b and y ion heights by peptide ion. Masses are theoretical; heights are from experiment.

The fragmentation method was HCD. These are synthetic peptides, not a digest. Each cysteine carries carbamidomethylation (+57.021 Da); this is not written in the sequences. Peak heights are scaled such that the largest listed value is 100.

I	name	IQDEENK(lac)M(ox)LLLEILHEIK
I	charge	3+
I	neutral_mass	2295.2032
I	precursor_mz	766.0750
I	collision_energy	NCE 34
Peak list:
m=147.113;h=47 y1+
m=242.150;h=70 b2+
m=260.197;h=28 y2+
m=357.177;h=15 b3+
m=389.239;h=32 y3+
m=465.214;h=44 b7++
m=526.298;h=67 y4+
m=639.382;h=44 y5+
m=729.305;h=12 b6+
m=752.466;h=48 y6+
m=881.509;h=73 y7+
m=929.421;h=12 b7+
m=994.593;h=100 y8+
m=1028.038;h=12 y16++
m=1107.677;h=65 y9+
m=1220.761;h=55 y10+
m=1367.797;h=18 y11+

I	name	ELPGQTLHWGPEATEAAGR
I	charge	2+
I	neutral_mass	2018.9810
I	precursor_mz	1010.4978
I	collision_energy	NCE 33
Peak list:
m=175.119;h=12 y1+
m=232.140;h=5 y2+
m=243.134;h=3 b2+
m=303.178;h=5 y3+
m=374.215;h=13 y4+
m=503.257;h=4 y5+
m=604.305;h=4 y6+
m=626.314;h=7 b6+
m=641.302;h=10 y12++
m=675.342;h=11 y7+
m=739.398;h=5 b7+
m=748.368;h=6 y14++
m=804.385;h=6 y8+
m=840.908;h=4 y16++
m=876.457;h=13 b8+
m=889.434;h=91 y17++
m=901.437;h=28 y9+
m=945.977;h=6 y18++
m=958.459;h=100 y10+
m=1062.537;h=7 b9+
m=1119.558;h=4 b10+
m=1144.538;h=90 y11+
m=1281.597;h=52 y12+
m=1394.681;h=15 y13+
m=1495.729;h=10 y14+
m=1680.809;h=8 y16+

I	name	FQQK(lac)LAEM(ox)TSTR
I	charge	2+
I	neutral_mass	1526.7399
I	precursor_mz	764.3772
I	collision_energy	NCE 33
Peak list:
m=175.119;h=34 y1+
m=276.134;h=87 b2+
m=276.167;h=4 y2+
m=363.199;h=17 y3+
m=404.193;h=39 b3+
m=464.246;h=15 y4+
m=604.309;h=22 b4+
m=611.282;h=23 y5+
m=626.814;h=3 y10++
m=677.321;h=5 b11++
m=717.393;h=4 b5+
m=740.324;h=33 y6+
m=811.361;h=100 y7+
m=924.445;h=87 y8+
m=1124.562;h=49 y9+
m=1252.620;h=55 y10+

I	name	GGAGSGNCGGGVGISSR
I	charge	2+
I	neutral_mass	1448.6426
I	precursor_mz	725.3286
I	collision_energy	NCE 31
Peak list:
m=115.050;h=6 b2+
m=175.119;h=24 y1+
m=186.087;h=12 b3+
m=243.109;h=11 b4+
m=262.151;h=16 y2+
m=330.141;h=12 b5+
m=349.183;h=83 y3+
m=387.162;h=10 b6+
m=462.267;h=10 y4+
m=475.230;h=4 y10++
m=501.205;h=9 b7+
m=519.289;h=66 y5+
m=532.251;h=4 y11++
m=560.762;h=3 y12++
m=604.278;h=5 y13++
m=618.357;h=14 y6+
m=632.789;h=12 y14++
m=661.236;h=6 b8+
m=668.307;h=6 y15++
m=675.378;h=19 y7+
m=696.818;h=1 y16++
m=732.400;h=39 y8+
m=789.421;h=100 y9+
m=931.369;h=3 b12+
m=949.452;h=68 y10+
m=1063.495;h=23 y11+
m=1101.474;h=2 b14+
m=1120.516;h=50 y12+
m=1207.548;h=12 y13+
m=1264.570;h=5 y14+
m=1275.538;h=1 b16+

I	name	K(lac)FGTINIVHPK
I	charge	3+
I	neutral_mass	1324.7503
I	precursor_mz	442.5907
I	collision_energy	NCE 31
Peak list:
m=147.113;h=58 y1+
m=191.116;h=1 y3++
m=240.650;h=1 y4++
m=244.166;h=100 y2+
m=297.192;h=13 y5++
m=348.192;h=38 b2+
m=354.214;h=1 y6++
m=367.198;h=1 b6++
m=381.224;h=49 y3+
m=405.213;h=23 b3+
m=461.279;h=17 y8++
m=473.274;h=3 b8++
m=480.293;h=58 y4+
m=489.790;h=3 y9++
m=506.261;h=58 b4+
m=563.324;h=1 y10++
m=593.377;h=35 y5+
m=619.345;h=9 b5+
m=707.420;h=49 y6+
m=733.388;h=14 b6+
m=820.504;h=3 y7+
m=846.472;h=2 b7+
m=945.540;h=1 b8+
m=978.573;h=1 y9+

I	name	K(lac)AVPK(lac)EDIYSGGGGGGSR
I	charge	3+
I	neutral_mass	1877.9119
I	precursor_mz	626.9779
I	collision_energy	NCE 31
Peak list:
m=175.119;h=38 y1+
m=245.622;h=1 y6++
m=272.160;h=19 b2+
m=274.133;h=1 y7++
m=319.172;h=8 y3+
m=334.703;h=6 b5++
m=346.160;h=7 y9++
m=371.229;h=69 b3+
m=376.194;h=11 y4+
m=427.691;h=11 y10++
m=433.215;h=10 y5+
m=456.737;h=8 b7++
m=468.282;h=1 b4+
m=484.233;h=4 y11++
m=490.237;h=20 y6+
m=513.279;h=4 b8++
m=547.258;h=47 y7+
m=594.811;h=1 b9++
m=604.280;h=68 y8+
m=668.398;h=9 b5+
m=691.312;h=100 y9+
m=695.348;h=1 b12++
m=754.852;h=2 y15++
m=797.440;h=11 b6+
m=854.375;h=42 y10+
m=912.467;h=36 b7+
m=967.459;h=11 y11+
m=1025.551;h=28 b8+
m=1188.615;h=3 b9+

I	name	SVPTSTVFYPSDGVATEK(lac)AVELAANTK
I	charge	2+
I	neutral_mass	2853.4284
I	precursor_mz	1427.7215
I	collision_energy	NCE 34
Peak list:
m=147.113;h=4 y1+
m=187.108;h=6 b2+
m=248.160;h=10 y2+
m=362.203;h=31 y3+
m=385.208;h=11 b4+
m=433.241;h=45 y4+
m=504.278;h=55 y5+
m=573.288;h=19 b6+
m=617.362;h=43 y6+
m=672.356;h=16 b7+
m=746.404;h=62 y7+
m=819.425;h=8 b8+
m=845.473;h=33 y8+
m=916.510;h=48 y9+
m=1018.513;h=8 y19++
m=1116.626;h=36 y10+
m=1245.668;h=17 y11+
m=1346.716;h=21 y12+
m=1417.753;h=38 y13+
m=1516.822;h=10 y14+
m=1573.843;h=33 y15+
m=1688.870;h=7 y16+
m=1775.902;h=7 y17+
m=1872.955;h=100 y18+

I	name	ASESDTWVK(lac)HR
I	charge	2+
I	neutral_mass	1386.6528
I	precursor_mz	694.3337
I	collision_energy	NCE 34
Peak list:
m=159.076;h=25 b2+
m=175.119;h=57 y1+
m=288.119;h=7 b3+
m=312.178;h=50 y2+
m=375.151;h=6 b4+
m=399.224;h=8 y5++
m=449.748;h=15 y6++
m=490.178;h=5 b5+
m=507.262;h=8 y7++
m=512.294;h=100 y3+
m=550.778;h=17 y8++
m=591.226;h=8 b6+
m=611.362;h=99 y4+
m=615.299;h=11 y9++
m=658.815;h=18 y10++
m=777.305;h=4 b7+
m=797.442;h=83 y5+
m=876.373;h=2 b8+
m=898.489;h=82 y6+
m=1013.516;h=58 y7+
m=1100.548;h=76 y8+
m=1213.548;h=3 b10+
m=1229.591;h=22 y9+
m=1316.623;h=4 y10+

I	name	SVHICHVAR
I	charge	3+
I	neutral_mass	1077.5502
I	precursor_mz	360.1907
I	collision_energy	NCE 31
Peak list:
m=162.587;h=1 b3++
m=175.119;h=28 y1+
m=187.108;h=15 b2+
m=241.645;h=11 y4++
m=246.156;h=40 y2+
m=321.661;h=11 y5++
m=324.167;h=19 b3+
m=345.224;h=47 y3+
m=367.674;h=5 b6++
m=378.203;h=30 y6++
m=417.208;h=2 b7++
m=437.251;h=4 b4+
m=446.732;h=100 y7++
m=482.283;h=23 y4+
m=496.266;h=2 y8++
m=597.281;h=3 b5+
m=642.314;h=69 y5+
m=734.340;h=1 b6+
m=755.398;h=24 y6+

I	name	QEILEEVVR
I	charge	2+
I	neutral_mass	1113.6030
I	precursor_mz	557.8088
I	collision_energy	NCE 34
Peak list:
m=175.119;h=28 y1+
m=258.108;h=23 b2+
m=274.187;h=11 y2+
m=371.193;h=9 b3+
m=372.716;h=1 y6++
m=373.256;h=17 y3+
m=502.298;h=45 y4+
m=613.319;h=10 b5+
m=631.341;h=88 y5+
m=744.425;h=100 y6+
m=857.509;h=77 y7+
m=940.499;h=1 b8+
m=986.552;h=13 y8+

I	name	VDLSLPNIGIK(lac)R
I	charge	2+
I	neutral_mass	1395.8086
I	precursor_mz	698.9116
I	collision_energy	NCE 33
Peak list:
m=175.119;h=8 y1+
m=215.103;h=9 b2+
m=328.187;h=6 b3+
m=375.235;h=3 y2+
m=415.219;h=7 b4+
m=435.264;h=6 y7++
m=488.319;h=1 y3+
m=491.806;h=1 y8++
m=528.303;h=1 b5+
m=545.341;h=10 y4+
m=625.356;h=1 b6+
m=658.425;h=3 y5+
m=772.468;h=4 y6+
m=852.483;h=4 b8+
m=869.520;h=100 y7+
m=982.604;h=8 y8+
m=1069.636;h=14 y9+
m=1182.720;h=2 y10+
m=1297.747;h=2 y11+

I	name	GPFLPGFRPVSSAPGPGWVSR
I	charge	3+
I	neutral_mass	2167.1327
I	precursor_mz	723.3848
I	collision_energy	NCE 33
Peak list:
m=155.081;h=20 b2+
m=175.119;h=2 y1+
m=262.151;h=1 y2+
m=274.153;h=6 y4++
m=302.150;h=24 b3+
m=351.190;h=2 y6++
m=361.219;h=1 y3+
m=379.701;h=1 y7++
m=415.234;h=3 b4+
m=428.227;h=4 y8++
m=463.746;h=1 y9++
m=507.262;h=1 y10++
m=512.287;h=1 b5+
m=547.299;h=1 y4+
m=604.320;h=1 y5+
m=701.373;h=2 y6+
m=726.889;h=1 y14++
m=758.394;h=2 y7+
m=782.917;h=1 b16++
m=800.423;h=1 y15++
m=811.428;h=1 b17++
m=828.934;h=4 y16++
m=855.447;h=9 y8+
m=877.460;h=100 y17++
m=926.484;h=1 y9+
m=934.002;h=8 y18++
m=1007.536;h=6 y19++
m=1013.516;h=1 y10+
m=1068.599;h=1 b10+
m=1100.548;h=1 y11+
m=1242.663;h=1 b12+
m=1296.670;h=5 y13+
m=1313.700;h=1 b13+

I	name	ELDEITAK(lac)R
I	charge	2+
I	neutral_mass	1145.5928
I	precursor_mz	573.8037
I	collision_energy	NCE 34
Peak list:
m=175.119;h=58 y1+
m=243.134;h=14 b2+
m=358.161;h=7 b3+
m=375.235;h=11 y2+
m=446.272;h=28 y3+
m=487.203;h=5 b4+
m=547.320;h=100 y4+
m=660.404;h=51 y5+
m=789.446;h=26 y6+
m=904.473;h=65 y7+